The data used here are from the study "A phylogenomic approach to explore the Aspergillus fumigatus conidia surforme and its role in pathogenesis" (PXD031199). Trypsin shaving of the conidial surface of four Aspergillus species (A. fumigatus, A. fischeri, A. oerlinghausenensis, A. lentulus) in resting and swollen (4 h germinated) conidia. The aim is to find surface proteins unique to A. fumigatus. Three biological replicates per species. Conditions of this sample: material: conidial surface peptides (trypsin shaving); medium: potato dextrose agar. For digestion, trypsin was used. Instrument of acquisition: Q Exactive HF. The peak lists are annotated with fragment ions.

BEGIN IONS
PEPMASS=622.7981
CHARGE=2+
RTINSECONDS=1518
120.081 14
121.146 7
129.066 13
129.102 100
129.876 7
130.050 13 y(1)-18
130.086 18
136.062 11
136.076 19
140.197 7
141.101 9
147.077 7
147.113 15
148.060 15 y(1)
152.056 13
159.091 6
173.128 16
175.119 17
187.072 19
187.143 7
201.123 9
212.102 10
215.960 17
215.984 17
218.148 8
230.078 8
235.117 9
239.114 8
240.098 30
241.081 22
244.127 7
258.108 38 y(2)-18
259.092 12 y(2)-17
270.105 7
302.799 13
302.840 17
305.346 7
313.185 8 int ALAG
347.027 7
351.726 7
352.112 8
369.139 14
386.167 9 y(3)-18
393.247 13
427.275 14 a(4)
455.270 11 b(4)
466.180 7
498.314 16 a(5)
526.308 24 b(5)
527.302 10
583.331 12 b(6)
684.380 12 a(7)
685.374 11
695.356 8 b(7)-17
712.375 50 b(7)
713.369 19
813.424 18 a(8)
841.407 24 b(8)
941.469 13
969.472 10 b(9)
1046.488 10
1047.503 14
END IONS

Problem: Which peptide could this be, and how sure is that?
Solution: RNALAGEEQQE (very strong)

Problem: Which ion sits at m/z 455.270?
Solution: m/z: 455.270 | Ion: b(4) | Description: the first 4 residues (RNAL), charge 1+

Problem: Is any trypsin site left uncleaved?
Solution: Cleavage did not occur after R1; the total is 1.

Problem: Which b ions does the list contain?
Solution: b4, b5, b6, b7, b8 and b9.